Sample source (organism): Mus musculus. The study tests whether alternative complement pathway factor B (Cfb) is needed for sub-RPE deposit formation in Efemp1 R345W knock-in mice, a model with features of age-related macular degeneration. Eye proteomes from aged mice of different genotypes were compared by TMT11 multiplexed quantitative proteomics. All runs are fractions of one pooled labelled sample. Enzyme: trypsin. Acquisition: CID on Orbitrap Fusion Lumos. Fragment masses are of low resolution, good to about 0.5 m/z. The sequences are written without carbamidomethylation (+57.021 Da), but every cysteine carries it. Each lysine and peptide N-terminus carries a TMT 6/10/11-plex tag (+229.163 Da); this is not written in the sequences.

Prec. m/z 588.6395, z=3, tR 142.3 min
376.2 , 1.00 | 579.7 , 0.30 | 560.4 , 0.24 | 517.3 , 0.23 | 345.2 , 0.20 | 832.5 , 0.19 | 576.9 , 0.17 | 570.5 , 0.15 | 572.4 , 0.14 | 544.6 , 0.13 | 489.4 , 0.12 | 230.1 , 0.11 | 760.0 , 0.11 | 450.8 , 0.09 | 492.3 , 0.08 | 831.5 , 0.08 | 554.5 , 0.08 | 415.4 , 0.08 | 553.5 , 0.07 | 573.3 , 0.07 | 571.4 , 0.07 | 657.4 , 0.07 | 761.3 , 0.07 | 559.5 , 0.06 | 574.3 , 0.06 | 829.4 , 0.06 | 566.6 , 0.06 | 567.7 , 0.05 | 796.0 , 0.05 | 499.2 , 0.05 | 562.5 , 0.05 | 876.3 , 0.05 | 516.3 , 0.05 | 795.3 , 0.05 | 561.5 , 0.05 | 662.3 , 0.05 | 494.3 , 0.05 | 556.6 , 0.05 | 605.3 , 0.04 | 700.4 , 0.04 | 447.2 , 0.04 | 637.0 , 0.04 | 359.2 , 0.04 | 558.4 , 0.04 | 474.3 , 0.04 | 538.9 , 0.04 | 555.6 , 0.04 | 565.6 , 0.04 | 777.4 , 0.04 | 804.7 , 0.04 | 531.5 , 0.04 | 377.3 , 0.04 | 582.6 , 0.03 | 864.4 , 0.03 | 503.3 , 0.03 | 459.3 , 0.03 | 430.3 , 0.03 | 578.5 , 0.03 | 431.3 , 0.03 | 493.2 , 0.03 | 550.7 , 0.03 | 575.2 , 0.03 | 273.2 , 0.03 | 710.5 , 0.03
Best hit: DEILEASDGIM(+15.99)VAR (0.90)
PTMs: oxidation on M11
Precursor error: -0.4 ppm
Matched intensity: 14%
Cleavages seen: 8 of 13
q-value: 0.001
Organism: Mus musculus
Peptide ends: one end was not made by the enzyme
Fragment ions: 345.2 = y(3)+ or b(1)+, 450.8 = b(6)++, 492.3 = y(4)+, 493.2 = y(4)+ M+1, 605.3 = y(5)+, 662.3 = y(6)+, 700.4 = b(4)+, 760.0 = b(12)++, 777.4 = y(7)+, 829.4 = b(5)+, 864.4 = y(8)+